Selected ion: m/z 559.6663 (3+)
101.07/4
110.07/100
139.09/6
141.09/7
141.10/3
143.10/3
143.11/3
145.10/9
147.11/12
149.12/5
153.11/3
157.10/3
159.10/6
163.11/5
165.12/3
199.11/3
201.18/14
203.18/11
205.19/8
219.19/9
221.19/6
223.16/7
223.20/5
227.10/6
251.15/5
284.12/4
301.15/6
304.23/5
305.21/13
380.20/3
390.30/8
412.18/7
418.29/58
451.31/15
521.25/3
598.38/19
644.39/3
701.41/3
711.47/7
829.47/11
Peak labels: {"immonium Q": 101.07, "immonium H": 110.07, "internal-PE-CO": 199.11, "internal-HL-CO": 223.16, "internal-PE": 227.10, "internal-HL": 251.15, "internal-PEG": 284.12, "whole tag": 305.21, "a1": 390.30, "internal-PEGQ": 412.18, "b1": 418.29, "y1": 451.31, "y2": 598.38, "b3": 644.39, "b4": 701.41, "y3": 711.47, "b5": 829.47}
Peptide: [iTRAQ8plex]-IPEGQHLFK[iTRAQ8plex]
Match confidence: 99%
Next best: none close
Modifications: an iTRAQ 8-plex tag on the N-terminus and an iTRAQ 8-plex tag on K9; Theoretical neutral mass: 1675.9871 Da; Error: -6.0 ppm; Bond coverage: 7 of 8; Order not shown by the fragments: P2-E3

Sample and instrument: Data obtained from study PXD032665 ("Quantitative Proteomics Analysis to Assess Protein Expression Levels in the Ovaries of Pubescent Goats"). Derived from Capra hircus. The protease used was trypsin. Run on Q Exactive HF.